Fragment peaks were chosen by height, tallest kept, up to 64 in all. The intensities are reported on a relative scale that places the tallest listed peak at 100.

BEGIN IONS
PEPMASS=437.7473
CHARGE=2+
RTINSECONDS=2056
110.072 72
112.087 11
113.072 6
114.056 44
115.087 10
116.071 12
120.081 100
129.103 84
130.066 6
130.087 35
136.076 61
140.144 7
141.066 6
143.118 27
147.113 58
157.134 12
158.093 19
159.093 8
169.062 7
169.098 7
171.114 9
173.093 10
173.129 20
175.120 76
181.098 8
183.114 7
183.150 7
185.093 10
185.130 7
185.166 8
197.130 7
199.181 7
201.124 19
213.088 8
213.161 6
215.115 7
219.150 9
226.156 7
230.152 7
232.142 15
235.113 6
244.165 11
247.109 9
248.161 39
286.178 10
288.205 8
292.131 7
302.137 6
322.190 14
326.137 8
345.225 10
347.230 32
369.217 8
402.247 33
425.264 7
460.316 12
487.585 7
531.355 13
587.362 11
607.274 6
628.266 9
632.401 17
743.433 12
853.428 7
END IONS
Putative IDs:
1. (+42.01)-AETAIVTK | high, 99%
Modified residues: acetylation on the N-terminus
Elemental formula: C38H67N9O14
Matched intensity: 33%
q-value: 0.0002
Precursor neutral mass: 873.480 Da
Matched peaks:
m/z 147.113: y1 +K
m/z 248.161: y2 +T
m/z 347.230: y3 +V
m/z 460.316: y4 +I
m/z 531.355: y5 +A
m/z 632.401: y6 +T
m/z 114.056: b1 +(+42.01)-A
m/z 129.103: y1-H2O
m/z 130.087: y1-NH3
m/z 230.152: y2-H2O
m/z 743.433: y7-H2O
m/z 326.137: b3-H2O
m/z 286.178: internal-TAI
m/z 302.137: internal-ETA

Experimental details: The digesting enzyme was trypsin. MS2 fragmentation method: HCD.